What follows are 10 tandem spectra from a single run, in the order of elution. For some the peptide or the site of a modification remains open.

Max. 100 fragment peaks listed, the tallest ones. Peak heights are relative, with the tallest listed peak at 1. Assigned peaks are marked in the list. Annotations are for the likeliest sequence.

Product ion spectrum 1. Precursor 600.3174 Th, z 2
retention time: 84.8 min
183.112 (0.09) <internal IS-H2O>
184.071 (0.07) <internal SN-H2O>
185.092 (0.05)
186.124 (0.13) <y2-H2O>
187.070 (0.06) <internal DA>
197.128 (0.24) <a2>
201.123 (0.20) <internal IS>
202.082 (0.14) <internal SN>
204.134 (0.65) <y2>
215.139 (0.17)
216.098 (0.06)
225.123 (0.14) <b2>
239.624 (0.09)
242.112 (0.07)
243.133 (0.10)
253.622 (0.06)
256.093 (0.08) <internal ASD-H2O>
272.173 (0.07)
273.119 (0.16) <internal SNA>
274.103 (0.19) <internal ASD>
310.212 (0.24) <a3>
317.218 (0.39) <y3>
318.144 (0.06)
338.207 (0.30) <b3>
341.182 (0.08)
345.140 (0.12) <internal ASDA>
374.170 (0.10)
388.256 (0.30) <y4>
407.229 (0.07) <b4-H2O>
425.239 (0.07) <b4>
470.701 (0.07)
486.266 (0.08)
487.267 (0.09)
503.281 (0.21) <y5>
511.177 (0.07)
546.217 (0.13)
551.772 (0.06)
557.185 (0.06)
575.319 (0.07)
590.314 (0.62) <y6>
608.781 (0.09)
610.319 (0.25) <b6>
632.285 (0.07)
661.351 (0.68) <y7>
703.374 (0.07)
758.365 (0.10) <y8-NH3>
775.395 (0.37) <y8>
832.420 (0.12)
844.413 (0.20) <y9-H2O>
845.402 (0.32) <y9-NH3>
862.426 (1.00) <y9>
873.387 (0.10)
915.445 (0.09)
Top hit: (pyro)-ELISNASDALGK (0.75); or another sequence or form (0.25)

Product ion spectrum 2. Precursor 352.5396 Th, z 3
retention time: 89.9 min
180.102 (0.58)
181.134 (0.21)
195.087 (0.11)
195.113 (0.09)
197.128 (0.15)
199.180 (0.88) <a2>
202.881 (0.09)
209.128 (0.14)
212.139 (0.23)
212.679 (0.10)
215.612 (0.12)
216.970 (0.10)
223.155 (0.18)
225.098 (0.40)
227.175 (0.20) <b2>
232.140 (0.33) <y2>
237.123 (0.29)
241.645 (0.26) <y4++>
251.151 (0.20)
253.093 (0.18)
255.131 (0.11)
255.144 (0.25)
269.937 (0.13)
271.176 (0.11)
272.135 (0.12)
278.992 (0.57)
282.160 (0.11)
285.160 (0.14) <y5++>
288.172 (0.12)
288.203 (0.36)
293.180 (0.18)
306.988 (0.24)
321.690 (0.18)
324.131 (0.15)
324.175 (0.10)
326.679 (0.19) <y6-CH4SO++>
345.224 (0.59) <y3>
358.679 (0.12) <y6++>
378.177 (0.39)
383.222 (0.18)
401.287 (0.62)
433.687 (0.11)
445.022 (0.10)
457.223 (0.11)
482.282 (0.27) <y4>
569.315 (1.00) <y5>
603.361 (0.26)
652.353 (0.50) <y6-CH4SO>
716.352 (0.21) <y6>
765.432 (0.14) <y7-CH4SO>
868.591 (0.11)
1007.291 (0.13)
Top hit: LILM(ox)SHLGR (0.99)

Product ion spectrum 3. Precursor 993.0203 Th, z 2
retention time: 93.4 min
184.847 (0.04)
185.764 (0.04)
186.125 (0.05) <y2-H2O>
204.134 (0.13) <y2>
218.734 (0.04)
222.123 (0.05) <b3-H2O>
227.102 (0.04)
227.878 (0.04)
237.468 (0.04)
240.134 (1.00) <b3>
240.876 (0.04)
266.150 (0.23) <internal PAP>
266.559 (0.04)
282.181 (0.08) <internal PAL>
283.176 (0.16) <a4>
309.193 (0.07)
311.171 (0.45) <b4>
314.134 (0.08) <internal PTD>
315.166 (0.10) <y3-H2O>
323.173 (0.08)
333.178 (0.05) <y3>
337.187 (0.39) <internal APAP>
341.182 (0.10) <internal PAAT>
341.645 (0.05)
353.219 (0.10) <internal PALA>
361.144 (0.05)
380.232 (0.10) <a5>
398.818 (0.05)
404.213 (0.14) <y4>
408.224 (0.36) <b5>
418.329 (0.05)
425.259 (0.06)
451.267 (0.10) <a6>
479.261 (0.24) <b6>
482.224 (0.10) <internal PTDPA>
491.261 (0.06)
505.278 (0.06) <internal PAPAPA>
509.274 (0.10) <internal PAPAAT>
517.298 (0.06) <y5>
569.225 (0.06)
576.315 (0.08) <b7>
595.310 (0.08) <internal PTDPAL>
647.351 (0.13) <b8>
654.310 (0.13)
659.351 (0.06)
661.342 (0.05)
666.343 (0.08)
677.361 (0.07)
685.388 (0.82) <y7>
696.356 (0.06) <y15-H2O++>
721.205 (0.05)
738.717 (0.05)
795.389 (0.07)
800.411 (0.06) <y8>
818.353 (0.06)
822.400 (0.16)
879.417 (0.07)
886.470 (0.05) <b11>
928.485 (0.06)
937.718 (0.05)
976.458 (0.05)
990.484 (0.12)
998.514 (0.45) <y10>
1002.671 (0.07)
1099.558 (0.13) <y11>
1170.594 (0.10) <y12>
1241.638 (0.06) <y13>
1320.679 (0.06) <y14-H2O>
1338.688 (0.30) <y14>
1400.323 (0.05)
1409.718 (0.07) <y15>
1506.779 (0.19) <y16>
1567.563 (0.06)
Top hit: PAAAPAPAPAATPTDPALAEGK (0.99)

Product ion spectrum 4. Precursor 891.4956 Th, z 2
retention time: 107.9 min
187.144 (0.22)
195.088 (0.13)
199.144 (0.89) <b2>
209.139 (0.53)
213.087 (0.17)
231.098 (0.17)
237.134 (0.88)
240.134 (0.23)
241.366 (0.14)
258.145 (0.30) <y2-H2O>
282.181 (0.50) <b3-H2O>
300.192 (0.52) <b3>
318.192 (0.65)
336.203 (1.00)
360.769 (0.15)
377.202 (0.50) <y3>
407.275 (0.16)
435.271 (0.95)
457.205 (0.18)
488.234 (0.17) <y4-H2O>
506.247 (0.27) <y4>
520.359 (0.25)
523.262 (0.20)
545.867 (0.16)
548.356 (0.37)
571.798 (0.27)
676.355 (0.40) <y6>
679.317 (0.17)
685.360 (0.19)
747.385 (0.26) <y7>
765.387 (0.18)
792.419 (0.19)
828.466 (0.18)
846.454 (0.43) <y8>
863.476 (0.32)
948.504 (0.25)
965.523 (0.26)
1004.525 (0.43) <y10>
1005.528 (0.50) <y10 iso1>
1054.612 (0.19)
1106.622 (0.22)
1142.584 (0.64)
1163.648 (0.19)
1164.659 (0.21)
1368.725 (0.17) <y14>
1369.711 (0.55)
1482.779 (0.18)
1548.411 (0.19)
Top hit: VVTIGGIHGTVAGIETEK picked at isotope +1 (0.99)

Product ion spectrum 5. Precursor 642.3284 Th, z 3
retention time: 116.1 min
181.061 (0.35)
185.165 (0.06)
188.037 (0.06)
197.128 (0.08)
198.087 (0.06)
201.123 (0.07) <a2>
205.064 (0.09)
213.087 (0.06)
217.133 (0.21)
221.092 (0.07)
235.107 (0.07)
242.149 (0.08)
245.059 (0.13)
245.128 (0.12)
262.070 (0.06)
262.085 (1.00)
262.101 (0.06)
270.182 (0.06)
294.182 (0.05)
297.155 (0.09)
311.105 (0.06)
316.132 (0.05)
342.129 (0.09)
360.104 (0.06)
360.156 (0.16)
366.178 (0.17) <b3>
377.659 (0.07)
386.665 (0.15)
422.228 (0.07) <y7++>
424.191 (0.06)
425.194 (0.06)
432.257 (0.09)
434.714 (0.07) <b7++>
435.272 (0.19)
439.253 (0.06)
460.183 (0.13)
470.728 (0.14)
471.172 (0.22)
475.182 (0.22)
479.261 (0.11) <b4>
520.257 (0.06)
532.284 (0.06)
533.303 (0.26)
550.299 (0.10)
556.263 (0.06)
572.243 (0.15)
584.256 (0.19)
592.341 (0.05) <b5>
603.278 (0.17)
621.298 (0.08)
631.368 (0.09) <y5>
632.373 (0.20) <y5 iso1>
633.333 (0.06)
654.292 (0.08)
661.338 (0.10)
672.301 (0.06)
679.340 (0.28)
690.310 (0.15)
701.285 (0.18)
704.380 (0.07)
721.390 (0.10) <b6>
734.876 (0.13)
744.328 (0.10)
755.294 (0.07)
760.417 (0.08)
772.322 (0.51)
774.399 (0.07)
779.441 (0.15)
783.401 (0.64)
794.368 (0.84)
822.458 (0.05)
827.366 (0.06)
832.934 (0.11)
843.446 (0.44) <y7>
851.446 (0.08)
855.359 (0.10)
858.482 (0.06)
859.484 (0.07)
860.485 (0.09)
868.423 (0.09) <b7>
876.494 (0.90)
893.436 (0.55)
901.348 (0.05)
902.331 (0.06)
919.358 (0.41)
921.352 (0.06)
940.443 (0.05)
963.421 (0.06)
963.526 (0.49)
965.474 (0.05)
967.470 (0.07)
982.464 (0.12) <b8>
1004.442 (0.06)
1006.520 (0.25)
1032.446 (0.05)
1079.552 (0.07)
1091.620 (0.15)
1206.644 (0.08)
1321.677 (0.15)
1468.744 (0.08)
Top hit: IDHIIEM(ox)NVPDEEIIK picked at isotope +1 (0.80); or another sequence or form (0.20)

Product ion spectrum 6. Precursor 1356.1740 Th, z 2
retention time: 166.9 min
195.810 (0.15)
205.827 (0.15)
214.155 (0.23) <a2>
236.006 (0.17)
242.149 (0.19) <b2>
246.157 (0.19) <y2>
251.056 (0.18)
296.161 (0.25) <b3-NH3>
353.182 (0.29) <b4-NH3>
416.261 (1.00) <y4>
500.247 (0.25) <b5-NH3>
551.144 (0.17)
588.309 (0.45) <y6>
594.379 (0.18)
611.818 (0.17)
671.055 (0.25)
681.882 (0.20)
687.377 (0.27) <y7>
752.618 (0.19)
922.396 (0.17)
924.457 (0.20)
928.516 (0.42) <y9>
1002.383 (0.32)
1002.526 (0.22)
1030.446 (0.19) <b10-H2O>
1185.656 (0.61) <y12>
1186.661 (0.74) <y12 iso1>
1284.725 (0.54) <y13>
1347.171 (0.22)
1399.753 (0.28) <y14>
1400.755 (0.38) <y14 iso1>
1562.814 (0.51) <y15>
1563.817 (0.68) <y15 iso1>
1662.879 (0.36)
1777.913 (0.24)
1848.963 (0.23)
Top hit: QLAGFESEADVYDVGTVLQVGDGIAR picked at isotope +2 (0.90)

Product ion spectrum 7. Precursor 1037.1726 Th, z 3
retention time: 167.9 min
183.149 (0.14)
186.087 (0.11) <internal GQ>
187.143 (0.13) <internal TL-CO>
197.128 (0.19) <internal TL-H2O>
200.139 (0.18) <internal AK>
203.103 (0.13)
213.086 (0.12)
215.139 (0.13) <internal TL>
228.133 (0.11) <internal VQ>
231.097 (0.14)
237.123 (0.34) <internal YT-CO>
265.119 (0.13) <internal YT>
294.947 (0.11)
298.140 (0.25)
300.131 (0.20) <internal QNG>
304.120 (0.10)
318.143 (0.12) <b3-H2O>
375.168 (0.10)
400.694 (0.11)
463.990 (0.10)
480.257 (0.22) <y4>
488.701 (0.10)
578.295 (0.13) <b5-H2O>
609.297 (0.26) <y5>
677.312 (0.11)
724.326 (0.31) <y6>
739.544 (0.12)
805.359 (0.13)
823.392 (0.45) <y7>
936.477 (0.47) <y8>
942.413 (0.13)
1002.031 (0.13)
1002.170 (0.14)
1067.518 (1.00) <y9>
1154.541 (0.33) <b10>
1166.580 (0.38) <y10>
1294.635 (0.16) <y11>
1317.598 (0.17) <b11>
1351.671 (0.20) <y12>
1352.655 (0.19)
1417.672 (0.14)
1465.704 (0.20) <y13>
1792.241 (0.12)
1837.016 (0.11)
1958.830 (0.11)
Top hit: AYTLFAKDDEYVVQNGQVMIVDEFTGR picked at isotope +1 (0.90)

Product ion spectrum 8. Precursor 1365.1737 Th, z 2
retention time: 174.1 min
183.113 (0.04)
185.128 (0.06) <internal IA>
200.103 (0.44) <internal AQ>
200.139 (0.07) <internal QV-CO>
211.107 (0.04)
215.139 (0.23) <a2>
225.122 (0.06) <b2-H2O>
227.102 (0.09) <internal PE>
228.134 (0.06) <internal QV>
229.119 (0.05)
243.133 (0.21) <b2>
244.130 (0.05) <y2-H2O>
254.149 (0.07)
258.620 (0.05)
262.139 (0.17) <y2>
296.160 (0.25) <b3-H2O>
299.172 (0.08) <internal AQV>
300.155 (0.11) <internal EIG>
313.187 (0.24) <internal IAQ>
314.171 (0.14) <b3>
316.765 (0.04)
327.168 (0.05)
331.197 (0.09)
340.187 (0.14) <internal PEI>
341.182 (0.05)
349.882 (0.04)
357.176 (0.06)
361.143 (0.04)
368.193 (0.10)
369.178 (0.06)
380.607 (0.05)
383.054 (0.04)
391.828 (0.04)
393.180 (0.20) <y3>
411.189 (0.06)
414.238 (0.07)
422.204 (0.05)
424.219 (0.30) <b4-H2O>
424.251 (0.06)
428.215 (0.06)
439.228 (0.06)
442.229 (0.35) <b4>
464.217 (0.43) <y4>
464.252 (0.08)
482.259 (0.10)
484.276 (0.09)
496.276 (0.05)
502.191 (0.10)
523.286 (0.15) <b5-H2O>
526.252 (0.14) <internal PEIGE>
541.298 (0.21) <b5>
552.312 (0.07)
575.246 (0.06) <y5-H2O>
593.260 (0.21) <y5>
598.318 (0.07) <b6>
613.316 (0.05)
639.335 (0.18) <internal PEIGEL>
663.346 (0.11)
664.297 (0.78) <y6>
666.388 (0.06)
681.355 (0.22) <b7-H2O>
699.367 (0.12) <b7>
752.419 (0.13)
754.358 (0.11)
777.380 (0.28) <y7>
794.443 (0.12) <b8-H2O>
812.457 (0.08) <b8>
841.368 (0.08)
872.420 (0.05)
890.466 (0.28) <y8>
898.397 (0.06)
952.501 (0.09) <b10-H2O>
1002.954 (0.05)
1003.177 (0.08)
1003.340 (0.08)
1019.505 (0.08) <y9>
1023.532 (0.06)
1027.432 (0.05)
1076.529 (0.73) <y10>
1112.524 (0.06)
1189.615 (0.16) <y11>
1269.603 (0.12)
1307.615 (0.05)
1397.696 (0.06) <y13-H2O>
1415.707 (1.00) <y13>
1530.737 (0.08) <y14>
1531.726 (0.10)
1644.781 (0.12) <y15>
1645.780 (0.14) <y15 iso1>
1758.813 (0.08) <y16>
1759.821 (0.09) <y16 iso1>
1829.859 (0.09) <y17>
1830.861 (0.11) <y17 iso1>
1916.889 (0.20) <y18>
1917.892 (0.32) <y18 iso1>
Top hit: EIAQVGTISANNDPEIGELIAEAMDK picked at isotope +1 (0.99)

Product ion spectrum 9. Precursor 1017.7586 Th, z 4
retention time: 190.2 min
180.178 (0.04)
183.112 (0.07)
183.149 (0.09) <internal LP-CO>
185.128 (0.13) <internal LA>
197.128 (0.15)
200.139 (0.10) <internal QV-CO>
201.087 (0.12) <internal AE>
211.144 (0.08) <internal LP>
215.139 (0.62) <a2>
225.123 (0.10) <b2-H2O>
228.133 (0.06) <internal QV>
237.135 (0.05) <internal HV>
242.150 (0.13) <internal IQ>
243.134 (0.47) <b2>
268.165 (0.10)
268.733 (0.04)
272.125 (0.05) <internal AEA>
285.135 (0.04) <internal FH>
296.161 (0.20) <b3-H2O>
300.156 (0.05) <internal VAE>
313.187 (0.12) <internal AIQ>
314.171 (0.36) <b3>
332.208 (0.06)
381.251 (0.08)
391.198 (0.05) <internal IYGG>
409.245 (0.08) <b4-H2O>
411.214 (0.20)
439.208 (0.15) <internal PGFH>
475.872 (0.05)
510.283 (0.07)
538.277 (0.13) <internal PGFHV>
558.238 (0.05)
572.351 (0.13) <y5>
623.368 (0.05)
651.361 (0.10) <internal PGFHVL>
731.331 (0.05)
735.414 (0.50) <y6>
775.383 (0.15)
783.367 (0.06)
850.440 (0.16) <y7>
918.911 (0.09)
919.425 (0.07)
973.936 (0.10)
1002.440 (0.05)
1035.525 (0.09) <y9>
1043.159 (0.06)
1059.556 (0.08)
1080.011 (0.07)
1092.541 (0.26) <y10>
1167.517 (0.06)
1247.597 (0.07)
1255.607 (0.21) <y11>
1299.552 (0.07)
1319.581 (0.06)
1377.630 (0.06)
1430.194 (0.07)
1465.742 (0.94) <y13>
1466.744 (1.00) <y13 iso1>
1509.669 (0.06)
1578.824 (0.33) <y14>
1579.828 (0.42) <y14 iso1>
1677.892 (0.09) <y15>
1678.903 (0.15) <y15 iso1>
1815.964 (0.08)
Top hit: ELAIQVAEAFHTYAEFMPGFHVLPIYGGQDYGVQIR picked at isotope +1 (0.80); or ELAIQ(deam)VAEAFHTYAEFMPGFHVLPIYGGQDYGVQIR (0.10)

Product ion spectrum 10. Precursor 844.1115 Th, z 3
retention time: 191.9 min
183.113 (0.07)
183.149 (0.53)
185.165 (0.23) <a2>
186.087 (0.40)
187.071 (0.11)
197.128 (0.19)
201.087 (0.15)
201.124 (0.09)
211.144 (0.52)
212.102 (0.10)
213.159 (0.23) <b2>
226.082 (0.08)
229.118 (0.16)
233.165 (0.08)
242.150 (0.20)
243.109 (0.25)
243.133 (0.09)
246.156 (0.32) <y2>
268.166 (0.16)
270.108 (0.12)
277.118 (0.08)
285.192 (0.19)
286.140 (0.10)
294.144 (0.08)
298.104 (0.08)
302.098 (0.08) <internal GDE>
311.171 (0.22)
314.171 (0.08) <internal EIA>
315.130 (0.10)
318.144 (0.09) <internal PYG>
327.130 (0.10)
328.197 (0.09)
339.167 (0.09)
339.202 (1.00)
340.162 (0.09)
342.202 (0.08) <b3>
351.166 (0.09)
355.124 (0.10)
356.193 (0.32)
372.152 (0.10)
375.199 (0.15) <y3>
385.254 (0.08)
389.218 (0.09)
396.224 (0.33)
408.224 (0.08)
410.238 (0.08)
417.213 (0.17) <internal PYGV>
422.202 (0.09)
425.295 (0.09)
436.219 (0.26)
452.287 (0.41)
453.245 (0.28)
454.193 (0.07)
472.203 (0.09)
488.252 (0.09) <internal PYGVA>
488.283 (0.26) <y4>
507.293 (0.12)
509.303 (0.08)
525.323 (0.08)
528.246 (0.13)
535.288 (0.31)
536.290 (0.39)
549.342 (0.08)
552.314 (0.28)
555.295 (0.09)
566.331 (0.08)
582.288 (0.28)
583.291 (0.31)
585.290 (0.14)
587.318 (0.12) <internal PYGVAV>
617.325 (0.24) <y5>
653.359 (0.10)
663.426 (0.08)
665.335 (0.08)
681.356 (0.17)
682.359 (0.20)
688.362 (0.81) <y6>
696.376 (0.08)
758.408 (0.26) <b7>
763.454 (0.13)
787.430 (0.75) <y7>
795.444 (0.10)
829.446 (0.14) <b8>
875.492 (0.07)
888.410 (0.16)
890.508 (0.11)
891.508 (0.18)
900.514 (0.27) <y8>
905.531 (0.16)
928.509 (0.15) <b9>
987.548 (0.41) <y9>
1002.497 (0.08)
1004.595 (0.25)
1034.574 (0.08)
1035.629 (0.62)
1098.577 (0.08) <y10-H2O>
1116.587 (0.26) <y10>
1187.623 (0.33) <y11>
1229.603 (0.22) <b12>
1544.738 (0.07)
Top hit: LVEPYGVAVGDEIAESLVAELEAR picked at isotope +1 (0.99)

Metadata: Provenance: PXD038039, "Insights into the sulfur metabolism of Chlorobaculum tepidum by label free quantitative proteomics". The sample was obtained from Chlorobaculum tepidum TLS. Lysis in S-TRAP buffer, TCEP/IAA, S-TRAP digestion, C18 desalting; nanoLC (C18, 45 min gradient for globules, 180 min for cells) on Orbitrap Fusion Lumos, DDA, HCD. Sample details: material: whole cell lysate; time: 20 hours post incubation. Proteolysis was carried out with trypsin. The data were collected using HCD fragmentation.